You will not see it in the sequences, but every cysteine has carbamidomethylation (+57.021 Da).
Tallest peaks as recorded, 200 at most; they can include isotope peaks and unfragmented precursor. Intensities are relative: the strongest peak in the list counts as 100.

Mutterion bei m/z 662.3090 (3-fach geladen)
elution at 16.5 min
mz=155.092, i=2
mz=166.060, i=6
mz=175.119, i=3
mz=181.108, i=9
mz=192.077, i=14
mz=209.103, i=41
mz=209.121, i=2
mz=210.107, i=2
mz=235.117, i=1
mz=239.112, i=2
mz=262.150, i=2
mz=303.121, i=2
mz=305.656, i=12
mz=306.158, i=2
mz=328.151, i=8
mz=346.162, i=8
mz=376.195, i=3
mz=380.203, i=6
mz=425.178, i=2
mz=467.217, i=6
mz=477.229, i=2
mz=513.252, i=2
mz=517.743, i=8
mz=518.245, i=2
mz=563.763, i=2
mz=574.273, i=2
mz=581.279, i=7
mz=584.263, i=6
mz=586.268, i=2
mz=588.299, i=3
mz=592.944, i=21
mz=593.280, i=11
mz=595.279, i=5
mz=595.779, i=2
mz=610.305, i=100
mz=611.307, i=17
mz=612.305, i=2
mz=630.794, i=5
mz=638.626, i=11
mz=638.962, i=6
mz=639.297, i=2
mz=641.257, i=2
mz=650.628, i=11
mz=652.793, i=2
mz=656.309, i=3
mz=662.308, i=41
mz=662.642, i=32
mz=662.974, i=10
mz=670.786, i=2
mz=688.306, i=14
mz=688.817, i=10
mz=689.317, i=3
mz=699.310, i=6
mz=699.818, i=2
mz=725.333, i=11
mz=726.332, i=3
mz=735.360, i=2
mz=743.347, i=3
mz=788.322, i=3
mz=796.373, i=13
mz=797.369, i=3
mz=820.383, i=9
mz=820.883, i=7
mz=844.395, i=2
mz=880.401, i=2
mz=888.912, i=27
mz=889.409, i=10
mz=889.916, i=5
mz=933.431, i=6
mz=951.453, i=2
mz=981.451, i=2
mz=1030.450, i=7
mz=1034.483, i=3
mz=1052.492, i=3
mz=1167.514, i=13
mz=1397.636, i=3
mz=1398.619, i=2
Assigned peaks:
175.119,y1
262.150,y2
376.195,y3
513.252,y4
610.305,y5
305.656,y5²⁺
725.333,y6
796.373,y7
933.431,y8
467.217,y8²⁺
1034.483,y9
517.743,y9²⁺
699.310,y12²⁺
820.383,y13²⁺
888.912,y14²⁺
592.944,y14³⁺
638.626,y15³⁺
209.103,b2
346.162,b3
588.299,b4
735.360,b5
951.453,b7
1052.492,b8
595.279,b9²⁺
630.794,b10²⁺
688.306,b11²⁺
880.401,y14-NH3²⁺
328.151,b3-H2O
586.268,b9-H2O²⁺
181.108,a2
656.309,prec-H2O³⁺
662.308,prec³⁺
235.117,int(PH)
239.112,int(TH)
380.203,int(HK[GG])
425.178,int(THAD)
210.107,b2 M+1
306.158,y5²⁺ M+1
518.245,y9²⁺ M+1
593.280,y14³⁺ M+1
595.779,b9²⁺ M+1
611.307,y5 M+1
612.305,y5 M+2
638.962,y15³⁺ M+1
639.297,y15³⁺ M+2
662.642,prec³⁺ M+1
662.974,prec³⁺ M+2
699.818,y12²⁺ M+1
726.332,y6 M+1
797.369,y7 M+1
820.883,y13²⁺ M+1
889.409,y14²⁺ M+1
889.916,y14²⁺ M+2
Proposed sequence: AHHK[GG]FSETHADPHNSR
Probability correct: 99%
Modifications: a diglycine remnant of ubiquitin on K4
Molecular formula: C83H121N31O27
Calculated mass: 1983.9048 Da
Precursor error: +0.2 ppm
Share of listed intensity explained: 83%
Cleavages seen: 14 of 15
Measured neutral mass: 1983.905 Da
Residues the ladder does not order: S6-E7

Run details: The biological material was derived from Mus musculus. Digestion enzyme: trypsin. Fragmentation was carried out by HCD, with Q Exactive as the instrument.